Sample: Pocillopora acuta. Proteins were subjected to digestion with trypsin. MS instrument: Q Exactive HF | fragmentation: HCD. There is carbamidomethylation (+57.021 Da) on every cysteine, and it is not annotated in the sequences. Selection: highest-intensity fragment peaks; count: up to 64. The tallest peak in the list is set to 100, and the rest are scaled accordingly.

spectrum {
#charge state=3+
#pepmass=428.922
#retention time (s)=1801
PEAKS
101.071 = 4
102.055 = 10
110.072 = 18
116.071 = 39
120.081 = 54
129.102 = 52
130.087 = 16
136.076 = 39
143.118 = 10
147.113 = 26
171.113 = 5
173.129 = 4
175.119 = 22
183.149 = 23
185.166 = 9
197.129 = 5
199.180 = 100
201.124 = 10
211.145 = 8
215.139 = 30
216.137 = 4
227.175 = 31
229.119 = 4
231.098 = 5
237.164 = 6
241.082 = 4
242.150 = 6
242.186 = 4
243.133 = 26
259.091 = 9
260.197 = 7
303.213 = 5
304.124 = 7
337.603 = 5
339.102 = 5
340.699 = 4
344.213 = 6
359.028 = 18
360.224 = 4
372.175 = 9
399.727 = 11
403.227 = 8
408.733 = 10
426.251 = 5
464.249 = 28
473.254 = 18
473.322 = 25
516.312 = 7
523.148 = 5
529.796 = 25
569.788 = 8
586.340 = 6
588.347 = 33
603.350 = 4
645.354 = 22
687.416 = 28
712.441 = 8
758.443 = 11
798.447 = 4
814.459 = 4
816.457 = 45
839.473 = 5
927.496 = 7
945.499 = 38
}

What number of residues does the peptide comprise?
11 amino acid residues.

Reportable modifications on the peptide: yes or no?
No modifications to list.

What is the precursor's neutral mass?
1283.744 Da, the result of (m/z minus 1.00728) times 3.

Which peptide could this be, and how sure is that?
LLIEEVDGLKR
Estimated confidence: high
Other contenders: none close

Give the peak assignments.
E immonium at 102.055 | int GL-CO at 143.118 | int GL at 171.113 | y1 at 175.119 | a2 at 199.180 | int EV-CO at 201.124 | int IE-CO at 215.139 | b2 at 227.175 | int EV at 229.119 | int EE-CO at 231.098 | y4²⁺ at 237.164 | int EE-H2O at 241.082 | int LK at 242.186 | int IE at 243.133 | int EE at 259.091 | y2 at 303.213 | y6²⁺ at 344.213 | int IEE at 372.175 | y7-H2O²⁺ at 399.727 | y7²⁺ at 408.733 | y8-H2O²⁺ at 464.249 | y8²⁺ at 473.254 | y4 at 473.322 | y9²⁺ at 529.796 | y10²⁺ at 586.340 | y5 at 588.347 | y6 at 687.416 | y7-H2O at 798.447 | y7 at 816.457 | y8-H2O at 927.496 | y8 at 945.499

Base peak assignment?
For m/z 199.180, the assignment is a2: the first 2 residues (LL), charge 1+, minus CO.

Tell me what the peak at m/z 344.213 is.
The annotation at m/z 344.213 is y6²⁺, which stands for the last 6 residues (VDGLKR), charge 2+.